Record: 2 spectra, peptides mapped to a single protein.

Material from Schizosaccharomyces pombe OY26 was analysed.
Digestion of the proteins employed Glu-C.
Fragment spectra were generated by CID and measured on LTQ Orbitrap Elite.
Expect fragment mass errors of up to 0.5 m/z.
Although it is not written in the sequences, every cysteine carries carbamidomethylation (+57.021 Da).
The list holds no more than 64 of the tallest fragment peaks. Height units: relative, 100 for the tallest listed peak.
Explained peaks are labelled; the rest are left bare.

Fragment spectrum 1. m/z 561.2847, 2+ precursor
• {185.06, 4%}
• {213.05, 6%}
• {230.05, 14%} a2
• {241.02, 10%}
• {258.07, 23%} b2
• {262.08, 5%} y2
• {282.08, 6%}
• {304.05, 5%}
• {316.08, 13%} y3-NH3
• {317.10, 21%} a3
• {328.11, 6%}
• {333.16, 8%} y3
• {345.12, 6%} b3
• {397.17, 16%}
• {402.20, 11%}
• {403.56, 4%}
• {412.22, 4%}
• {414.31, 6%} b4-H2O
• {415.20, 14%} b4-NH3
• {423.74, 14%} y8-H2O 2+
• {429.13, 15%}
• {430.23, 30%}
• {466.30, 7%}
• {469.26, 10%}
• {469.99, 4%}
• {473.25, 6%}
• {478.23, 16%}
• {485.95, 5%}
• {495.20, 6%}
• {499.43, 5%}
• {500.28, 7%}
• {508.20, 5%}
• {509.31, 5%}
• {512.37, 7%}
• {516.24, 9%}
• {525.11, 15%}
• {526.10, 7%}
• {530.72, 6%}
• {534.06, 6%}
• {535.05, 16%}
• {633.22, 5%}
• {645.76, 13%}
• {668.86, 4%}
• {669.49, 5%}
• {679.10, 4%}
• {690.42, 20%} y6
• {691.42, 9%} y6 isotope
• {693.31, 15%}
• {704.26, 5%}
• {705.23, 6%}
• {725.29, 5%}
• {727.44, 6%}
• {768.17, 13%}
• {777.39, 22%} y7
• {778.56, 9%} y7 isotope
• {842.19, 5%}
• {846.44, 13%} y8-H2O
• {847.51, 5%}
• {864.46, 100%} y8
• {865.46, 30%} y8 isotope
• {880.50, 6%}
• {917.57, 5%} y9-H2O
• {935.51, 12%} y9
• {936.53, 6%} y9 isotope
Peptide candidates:
* WASSFPLADK (near certain, 99%)

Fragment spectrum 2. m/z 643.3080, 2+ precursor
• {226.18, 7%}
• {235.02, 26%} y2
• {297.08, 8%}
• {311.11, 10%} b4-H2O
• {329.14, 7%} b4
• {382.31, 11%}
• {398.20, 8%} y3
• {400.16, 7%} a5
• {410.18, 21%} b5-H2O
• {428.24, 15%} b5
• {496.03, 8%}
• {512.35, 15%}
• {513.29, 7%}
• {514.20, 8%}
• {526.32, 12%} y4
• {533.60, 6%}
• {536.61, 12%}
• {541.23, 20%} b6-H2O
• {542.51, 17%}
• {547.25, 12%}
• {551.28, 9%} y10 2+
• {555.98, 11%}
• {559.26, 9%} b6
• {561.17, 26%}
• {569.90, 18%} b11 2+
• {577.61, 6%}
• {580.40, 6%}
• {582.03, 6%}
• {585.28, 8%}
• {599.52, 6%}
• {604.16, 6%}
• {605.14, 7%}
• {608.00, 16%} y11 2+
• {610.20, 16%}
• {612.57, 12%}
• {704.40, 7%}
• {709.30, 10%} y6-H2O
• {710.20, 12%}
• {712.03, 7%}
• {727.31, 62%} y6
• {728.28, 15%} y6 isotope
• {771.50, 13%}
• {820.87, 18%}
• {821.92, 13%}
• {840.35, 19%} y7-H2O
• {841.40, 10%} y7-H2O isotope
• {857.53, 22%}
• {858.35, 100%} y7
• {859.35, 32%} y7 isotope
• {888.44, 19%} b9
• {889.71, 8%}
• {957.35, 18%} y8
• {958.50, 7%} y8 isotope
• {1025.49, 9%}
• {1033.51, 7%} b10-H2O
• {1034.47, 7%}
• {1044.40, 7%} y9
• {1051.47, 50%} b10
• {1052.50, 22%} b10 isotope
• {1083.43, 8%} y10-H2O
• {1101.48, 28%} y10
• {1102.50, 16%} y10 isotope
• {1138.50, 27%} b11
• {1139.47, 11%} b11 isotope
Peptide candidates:
* ALGSVMSNKYSE (near certain, 99%)

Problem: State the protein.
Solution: Probable serine hydroxymethyltransferase, cytosolic (SPAC24C9.12c, O13972).

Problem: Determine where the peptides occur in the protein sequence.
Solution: ALGSVMSNKYSE (50-61), WASSFPLADK (457-466).

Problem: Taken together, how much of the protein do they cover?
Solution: They cover 22 of 467 residues (5%).